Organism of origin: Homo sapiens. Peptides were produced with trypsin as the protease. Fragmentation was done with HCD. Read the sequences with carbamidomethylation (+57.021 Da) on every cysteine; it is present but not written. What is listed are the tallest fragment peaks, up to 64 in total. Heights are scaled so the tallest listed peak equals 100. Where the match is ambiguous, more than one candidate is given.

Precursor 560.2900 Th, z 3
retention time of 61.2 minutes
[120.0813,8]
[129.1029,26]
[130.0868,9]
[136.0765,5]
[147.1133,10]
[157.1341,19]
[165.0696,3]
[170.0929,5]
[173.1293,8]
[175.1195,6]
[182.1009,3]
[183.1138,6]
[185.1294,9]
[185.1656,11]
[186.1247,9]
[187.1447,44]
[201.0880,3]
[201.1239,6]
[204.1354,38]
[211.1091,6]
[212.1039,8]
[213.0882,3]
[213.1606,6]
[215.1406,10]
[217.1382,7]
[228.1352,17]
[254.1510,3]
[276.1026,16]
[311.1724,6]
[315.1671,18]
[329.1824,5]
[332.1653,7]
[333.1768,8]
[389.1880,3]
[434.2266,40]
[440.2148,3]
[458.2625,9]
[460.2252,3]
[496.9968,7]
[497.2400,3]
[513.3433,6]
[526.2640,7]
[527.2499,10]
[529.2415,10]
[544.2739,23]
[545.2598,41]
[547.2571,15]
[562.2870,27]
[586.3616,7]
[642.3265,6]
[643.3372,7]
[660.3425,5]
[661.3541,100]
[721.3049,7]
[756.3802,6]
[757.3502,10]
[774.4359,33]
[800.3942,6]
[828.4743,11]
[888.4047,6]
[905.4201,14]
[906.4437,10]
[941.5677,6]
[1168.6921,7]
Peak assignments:
147.11 → y1 +K
204.14 → y2 +G
333.18 → y3 +E
434.23 → y4 +T
562.29 → y5 +Q
661.35 → y6 +V
774.44 → y7 +L
185.13 → b2 +AL
332.17 → b3 +M(ox)
460.23 → b4 +Q
547.26 → b5 +S
660.34 → b6 +L
905.42 → b8 +NM
129.10 → y1-H2O
130.09 → y1-NH3
186.12 → y2-H2O
315.17 → y3-H2O
544.27 → y5-H2O
545.26 → y5-NH3
529.24 → b5-H2O
642.33 → b6-H2O
756.38 → b7-H2O
888.40 → b8-NH3
157.13 → a2
173.13 → SL-CO internal
183.11 → SL-H2O internal
185.17 → LV-CO internal
201.12 → SL internal
213.16 → LV internal
228.14 → LN internal
276.10 → M(ox)Q internal
311.17 → QSL-H2O internal
329.18 → QSL internal
389.19 → LM(ox)Q internal
Peptide call: ALM(ox)QSLNMLVQTEGK 0.99
Modified residues: oxidation on M3
Molecular formula: C70H123N19O24S2
Monoisotopic mass: 1677.8430 Da
Backbone bonds with an ion: 12 of 14
Source protein: Probable bifunctional dTTP/UTP pyrophosphatase/methyltransferase protein (ASMTL, O95671)
Protein positions: 569-583
Organism: Homo sapiens
Residues whose order the peaks leave open: A1-L2, N7-M8